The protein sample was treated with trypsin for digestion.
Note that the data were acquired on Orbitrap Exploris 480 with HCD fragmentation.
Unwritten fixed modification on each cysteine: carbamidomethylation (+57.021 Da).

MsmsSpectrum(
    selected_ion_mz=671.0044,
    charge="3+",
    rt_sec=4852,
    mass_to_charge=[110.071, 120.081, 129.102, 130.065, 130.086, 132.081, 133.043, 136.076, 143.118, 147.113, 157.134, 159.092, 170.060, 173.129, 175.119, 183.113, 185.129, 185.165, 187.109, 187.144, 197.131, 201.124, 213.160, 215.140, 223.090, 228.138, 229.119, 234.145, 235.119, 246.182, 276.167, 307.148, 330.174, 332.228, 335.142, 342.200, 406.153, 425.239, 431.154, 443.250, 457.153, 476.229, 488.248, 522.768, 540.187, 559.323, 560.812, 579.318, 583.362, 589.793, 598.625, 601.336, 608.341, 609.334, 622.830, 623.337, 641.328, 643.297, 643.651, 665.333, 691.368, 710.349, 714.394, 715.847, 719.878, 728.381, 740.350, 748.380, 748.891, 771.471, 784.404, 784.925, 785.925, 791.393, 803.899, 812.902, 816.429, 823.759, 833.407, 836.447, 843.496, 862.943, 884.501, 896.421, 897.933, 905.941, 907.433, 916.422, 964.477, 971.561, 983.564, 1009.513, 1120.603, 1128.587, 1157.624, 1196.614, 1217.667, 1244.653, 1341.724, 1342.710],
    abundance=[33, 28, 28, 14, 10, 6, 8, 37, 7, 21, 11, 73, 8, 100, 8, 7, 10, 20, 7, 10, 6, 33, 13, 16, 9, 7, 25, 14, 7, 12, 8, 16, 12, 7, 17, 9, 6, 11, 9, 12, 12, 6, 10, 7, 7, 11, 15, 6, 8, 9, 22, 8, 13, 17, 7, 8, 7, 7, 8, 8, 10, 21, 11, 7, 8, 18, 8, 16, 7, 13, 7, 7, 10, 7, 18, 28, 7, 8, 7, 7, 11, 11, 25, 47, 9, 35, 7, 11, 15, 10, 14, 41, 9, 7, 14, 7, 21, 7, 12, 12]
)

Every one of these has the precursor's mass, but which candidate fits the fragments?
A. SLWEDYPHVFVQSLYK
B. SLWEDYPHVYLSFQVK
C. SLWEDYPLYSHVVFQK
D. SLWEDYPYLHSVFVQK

B (SLWEDYPHVYLSFQVK). In terms of matched b and y ions, the counts are 11 for A, 13 for B, 9 for C and 9 for D.

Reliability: 99%
Interpreted peaks: 147.113 is y(1) | 246.182 is y(2) | 608.341 is y(5) | 884.501 is y(7) | 983.564 is y(8) | 1120.603 is y(9) | 560.812 is y(9) 2+ | 1217.667 is y(10) | 609.334 is y(10) 2+ | 748.380 is y(12) 2+ | 812.902 is y(13) 2+ | 905.941 is y(14) 2+ | 201.124 is b(2) | 129.102 is y(1)-H2O | 130.086 is y(1)-NH3 | 803.899 is y(13)-H2O 2+ | 183.113 is b(2)-H2O | 173.129 is a(2) | 665.333 is prec-NH3 3+ | 431.154 is internal WED | 110.071 is immonium H | 120.081 is immonium F | 136.076 is immonium Y | 159.092 is immonium W